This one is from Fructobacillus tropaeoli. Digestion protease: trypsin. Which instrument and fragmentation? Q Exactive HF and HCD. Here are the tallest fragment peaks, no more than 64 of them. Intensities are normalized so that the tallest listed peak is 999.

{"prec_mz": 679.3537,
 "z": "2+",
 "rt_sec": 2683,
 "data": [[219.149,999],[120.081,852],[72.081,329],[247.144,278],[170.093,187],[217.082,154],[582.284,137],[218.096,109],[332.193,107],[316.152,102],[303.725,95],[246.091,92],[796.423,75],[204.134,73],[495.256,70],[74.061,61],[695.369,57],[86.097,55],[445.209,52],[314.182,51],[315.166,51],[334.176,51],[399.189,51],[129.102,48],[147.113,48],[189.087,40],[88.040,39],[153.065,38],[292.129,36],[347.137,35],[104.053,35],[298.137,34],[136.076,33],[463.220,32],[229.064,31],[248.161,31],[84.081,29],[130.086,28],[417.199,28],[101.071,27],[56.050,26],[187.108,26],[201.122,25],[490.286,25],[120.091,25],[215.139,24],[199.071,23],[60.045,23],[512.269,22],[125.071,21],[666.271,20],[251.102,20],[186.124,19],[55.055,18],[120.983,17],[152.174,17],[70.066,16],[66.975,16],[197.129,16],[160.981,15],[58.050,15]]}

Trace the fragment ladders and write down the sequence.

The 2+ precursor at m/z 679.3537 corresponds to a neutral mass of 1356.693 Da.

From a start of water plus a proton (19.018), the y ions read from the C-terminal end:
y1 147.113: +128.095 = K
y2 204.134: +57.021 = G
y3 332.193: +128.059 = Q
y4 495.256: +163.063 = Y
y5 582.284: +87.028 = S
y6 695.369: +113.085 = L/I
y7 796.423: +101.054 = T
From the last y ion to the whole peptide (MH+): 561.28 = residues not identified by this step

For the b series, read from the N-terminus and start from a proton (1.007):
b2 247.144: +246.137 = a gap, perhaps F + V
b3 334.176: +87.032 = S
b4 463.220: +129.044 = E

From b 463.220, y 796.423 and the neutral mass: 99.06 = V

Combined: <246.137>SEVTLSYQGK. These steps give only the mass of each gap. Any L could be I.

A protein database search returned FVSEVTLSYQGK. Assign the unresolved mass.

FV weighs 246.137, for the gap of 246.137.
Calculated mass 1356.693 Da; observed 1356.693 Da.

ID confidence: 99%
Peak assignments: immonium S 60.05; immonium V 72.08; immonium T 74.06; immonium K-17 84.08; immonium L/I 86.10; immonium Q 101.07; immonium F 120.08; y(1)-18 129.10; y(1)-17 130.09; immonium Y 136.08; y(1) 147.11; y(2)-18 186.12; y(2)-17 187.11; internal SE-28 189.09; internal TL-18 197.13; internal SE-18 199.07; internal VT 201.12; y(2) 204.13; internal TL 215.14; internal SE 217.08; a(2) 219.15; b(2) 247.14; internal SY 251.10; internal YQ 292.13; internal VSE-18 298.14; y(3)-18 314.18; y(3)-17 315.17; internal VSE 316.15; y(3) 332.19; b(3) 334.18; internal SEVT 417.20; b(4)-18 445.21; b(4) 463.22; y(4) 495.26; y(5) 582.28; y(6) 695.37; y(7) 796.42